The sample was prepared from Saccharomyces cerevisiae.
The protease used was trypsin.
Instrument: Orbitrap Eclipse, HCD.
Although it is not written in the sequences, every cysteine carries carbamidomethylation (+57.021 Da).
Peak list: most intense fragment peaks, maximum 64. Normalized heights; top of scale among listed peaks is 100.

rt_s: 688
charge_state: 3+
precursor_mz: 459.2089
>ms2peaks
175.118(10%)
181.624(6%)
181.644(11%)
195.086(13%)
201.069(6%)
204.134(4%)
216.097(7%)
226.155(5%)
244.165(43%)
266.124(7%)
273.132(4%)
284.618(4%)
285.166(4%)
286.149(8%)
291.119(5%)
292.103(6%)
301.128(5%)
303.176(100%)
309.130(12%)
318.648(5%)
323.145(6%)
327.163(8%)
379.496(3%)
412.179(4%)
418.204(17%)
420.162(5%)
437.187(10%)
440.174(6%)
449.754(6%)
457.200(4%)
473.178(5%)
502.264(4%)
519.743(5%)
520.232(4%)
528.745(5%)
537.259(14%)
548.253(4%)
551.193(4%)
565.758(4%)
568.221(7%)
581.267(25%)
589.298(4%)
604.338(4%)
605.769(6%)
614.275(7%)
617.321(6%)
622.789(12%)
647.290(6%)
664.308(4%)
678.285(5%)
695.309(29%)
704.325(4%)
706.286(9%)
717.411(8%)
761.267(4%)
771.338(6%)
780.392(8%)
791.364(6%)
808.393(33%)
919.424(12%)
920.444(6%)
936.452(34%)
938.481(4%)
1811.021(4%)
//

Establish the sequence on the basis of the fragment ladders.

Precursor at m/z 459.2089 and 3+, hence neutral mass 1374.605 Da.

y ladder, read from the C-terminal end, beginning with water plus a proton (19.018):
y1 175.118: +156.100 = R
y2 303.176: +128.058 = Q
y3 418.204: +115.028 = D
y4 581.267: +163.063 = Y
y5 695.309: +114.042 = N
y6 808.393: +113.084 = L/I
y7 936.452: +128.059 = Q
From the last y ion to the intact peptide (MH+): 439.16 = an open gap

These steps get as far as <439.16>QLNYDQR, leaving the gaps open. Leu and Ile weigh the same, so both are written L.

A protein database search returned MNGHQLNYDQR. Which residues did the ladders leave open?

Gap 439.16 -> MNGH (439.164)
Calculated mass 1374.610 Da; observed 1374.605 Da.

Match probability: 99%
Fragment matches: y2 at 303.176, y7 at 936.452, y6 at 808.393, y5 at 695.309, y4 at 581.267, y3 at 418.204, y8(2+) at 537.259, internal GH at 195.086, internal NGH at 309.130, y10(2+) at 622.789, y7-17 at 919.424, internal NGHQ at 437.187, y1 at 175.118, y2-17 at 286.149, y10-17(2+) at 614.275, internal HQ at 266.124, internal GHQ at 323.145, y6-17 at 791.364, b4 at 440.174, y5-17 at 678.285, y8-17(2+) at 528.745, a4 at 412.179, b5(2+) at 284.618, y2-18 at 285.166